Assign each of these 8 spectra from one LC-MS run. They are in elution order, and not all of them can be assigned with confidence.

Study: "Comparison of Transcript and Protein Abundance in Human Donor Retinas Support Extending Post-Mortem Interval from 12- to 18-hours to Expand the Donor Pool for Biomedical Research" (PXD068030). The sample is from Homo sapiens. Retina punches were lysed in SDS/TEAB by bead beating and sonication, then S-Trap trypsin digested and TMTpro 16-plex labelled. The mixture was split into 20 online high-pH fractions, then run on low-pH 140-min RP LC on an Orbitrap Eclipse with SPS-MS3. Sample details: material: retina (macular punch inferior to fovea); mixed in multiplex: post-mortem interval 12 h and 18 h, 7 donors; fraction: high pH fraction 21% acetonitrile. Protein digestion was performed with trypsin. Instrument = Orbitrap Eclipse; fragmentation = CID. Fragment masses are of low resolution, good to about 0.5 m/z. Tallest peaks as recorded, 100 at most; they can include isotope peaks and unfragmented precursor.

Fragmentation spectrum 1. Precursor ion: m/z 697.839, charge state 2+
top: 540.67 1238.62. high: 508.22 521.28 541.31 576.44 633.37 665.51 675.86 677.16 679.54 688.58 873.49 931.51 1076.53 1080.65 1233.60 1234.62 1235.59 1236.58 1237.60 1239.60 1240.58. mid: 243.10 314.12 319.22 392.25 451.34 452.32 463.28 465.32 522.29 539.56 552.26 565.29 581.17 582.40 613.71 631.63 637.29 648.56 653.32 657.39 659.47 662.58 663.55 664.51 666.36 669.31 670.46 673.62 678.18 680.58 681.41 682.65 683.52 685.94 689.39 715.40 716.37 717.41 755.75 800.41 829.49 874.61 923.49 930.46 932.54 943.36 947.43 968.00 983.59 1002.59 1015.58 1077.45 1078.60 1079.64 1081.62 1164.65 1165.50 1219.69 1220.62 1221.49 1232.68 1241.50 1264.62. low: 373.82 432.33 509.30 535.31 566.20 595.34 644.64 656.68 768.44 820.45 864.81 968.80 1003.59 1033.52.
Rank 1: (tmtpro)-C(cam)TAYFEGSR
Match confidence: leaning, 65%
Fragment ions:
319.22 → y3
465.32 → b1
595.34 → y5
637.29 → b3
688.58 → parent-H2O 2+
800.41 → b4
829.49 → y7
930.46 → y8
947.43 → b5
1076.53 → b6
1077.45 → b6 M+1
1220.62 → b8
1221.49 → b8 M+1

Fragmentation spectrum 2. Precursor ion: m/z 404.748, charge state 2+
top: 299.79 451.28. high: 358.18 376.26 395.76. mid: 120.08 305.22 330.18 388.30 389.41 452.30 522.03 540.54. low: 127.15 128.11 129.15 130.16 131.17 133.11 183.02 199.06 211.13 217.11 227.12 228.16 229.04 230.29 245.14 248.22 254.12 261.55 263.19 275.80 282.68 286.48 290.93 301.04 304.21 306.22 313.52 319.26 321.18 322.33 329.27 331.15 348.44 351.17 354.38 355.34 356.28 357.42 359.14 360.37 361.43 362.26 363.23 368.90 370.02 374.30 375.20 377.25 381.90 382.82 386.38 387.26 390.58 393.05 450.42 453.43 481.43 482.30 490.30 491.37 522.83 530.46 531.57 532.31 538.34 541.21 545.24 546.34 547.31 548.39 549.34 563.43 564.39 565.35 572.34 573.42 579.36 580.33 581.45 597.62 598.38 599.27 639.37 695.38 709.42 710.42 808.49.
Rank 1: no confident match

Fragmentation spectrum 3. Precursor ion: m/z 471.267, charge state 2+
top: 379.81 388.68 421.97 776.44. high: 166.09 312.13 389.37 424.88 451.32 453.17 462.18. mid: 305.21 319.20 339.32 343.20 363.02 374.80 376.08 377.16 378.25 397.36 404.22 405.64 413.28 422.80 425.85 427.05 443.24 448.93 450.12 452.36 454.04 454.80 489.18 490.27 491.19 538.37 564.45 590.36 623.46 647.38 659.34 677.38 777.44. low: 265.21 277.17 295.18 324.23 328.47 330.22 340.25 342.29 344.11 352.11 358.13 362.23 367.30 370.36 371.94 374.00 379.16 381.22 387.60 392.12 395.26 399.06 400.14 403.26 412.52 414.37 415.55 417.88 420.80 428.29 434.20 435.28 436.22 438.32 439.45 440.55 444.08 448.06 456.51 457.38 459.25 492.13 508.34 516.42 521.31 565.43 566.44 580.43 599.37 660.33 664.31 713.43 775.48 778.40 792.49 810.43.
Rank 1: unidentified

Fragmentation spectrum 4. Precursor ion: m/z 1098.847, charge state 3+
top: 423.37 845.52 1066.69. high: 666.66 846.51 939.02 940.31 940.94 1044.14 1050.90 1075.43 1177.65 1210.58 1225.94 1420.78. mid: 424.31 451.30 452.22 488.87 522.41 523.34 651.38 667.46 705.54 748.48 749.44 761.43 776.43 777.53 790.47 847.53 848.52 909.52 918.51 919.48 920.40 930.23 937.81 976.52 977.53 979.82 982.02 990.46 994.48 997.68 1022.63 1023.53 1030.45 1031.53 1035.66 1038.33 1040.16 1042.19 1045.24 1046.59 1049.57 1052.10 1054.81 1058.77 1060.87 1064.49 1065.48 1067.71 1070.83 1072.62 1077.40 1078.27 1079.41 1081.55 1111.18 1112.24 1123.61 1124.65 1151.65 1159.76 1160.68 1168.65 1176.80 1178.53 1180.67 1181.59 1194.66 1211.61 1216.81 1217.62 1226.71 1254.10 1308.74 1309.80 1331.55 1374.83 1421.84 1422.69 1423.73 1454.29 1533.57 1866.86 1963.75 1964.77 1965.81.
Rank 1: unassigned

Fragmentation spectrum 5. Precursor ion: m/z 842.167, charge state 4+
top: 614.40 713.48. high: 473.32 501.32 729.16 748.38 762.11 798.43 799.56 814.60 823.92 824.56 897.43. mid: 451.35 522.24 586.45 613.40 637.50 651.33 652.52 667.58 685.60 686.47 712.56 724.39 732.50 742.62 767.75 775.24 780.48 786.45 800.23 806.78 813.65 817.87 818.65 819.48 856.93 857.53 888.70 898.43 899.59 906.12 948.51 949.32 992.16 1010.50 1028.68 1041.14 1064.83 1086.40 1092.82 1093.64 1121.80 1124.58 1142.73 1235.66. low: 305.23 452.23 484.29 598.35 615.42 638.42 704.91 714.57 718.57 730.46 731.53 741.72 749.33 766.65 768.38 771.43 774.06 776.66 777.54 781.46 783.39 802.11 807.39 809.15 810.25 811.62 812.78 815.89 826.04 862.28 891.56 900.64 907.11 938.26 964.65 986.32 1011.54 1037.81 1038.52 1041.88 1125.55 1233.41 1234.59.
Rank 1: no confident match

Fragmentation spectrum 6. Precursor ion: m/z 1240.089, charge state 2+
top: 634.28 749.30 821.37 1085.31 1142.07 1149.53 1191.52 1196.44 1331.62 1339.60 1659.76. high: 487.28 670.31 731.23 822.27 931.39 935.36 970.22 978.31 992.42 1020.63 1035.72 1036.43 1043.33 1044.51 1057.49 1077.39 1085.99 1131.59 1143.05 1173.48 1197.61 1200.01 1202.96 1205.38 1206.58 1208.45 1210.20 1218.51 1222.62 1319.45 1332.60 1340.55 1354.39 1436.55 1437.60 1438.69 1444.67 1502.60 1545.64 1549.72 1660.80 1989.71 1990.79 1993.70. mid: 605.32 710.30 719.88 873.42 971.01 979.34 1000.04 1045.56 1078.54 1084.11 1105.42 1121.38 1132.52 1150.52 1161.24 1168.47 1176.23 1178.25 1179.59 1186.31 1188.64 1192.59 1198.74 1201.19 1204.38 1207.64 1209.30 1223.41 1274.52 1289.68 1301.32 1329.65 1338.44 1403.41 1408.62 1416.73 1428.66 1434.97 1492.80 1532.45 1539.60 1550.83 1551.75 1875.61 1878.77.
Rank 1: unassigned

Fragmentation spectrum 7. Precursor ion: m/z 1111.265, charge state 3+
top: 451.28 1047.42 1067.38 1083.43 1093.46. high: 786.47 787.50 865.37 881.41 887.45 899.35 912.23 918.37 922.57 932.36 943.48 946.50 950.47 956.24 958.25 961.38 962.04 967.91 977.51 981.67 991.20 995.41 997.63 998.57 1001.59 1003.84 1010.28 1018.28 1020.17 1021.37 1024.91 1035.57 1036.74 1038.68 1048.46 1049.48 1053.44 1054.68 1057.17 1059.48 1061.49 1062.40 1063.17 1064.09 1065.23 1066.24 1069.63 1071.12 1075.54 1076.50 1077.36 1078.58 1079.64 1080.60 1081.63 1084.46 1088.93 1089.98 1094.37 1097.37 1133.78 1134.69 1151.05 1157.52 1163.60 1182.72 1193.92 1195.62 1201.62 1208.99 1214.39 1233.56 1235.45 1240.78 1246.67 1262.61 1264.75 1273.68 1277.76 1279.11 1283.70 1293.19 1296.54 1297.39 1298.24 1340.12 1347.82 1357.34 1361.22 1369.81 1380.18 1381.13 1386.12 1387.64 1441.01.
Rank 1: no peptide assigned

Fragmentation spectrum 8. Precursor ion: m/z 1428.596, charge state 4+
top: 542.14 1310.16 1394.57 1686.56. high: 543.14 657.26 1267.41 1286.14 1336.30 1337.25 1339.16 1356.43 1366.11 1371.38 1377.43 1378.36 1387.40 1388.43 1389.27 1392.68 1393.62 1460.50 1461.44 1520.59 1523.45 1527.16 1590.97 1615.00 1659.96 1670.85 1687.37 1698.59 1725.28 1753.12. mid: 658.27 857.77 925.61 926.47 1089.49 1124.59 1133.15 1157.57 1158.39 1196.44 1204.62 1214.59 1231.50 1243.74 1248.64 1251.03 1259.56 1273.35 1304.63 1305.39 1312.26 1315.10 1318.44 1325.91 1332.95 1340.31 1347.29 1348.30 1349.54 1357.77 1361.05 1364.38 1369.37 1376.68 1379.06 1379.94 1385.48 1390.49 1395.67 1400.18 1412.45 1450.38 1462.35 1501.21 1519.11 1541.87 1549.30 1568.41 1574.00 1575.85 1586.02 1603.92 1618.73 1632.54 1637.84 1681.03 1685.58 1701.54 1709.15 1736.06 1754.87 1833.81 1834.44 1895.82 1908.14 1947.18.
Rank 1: no reliable match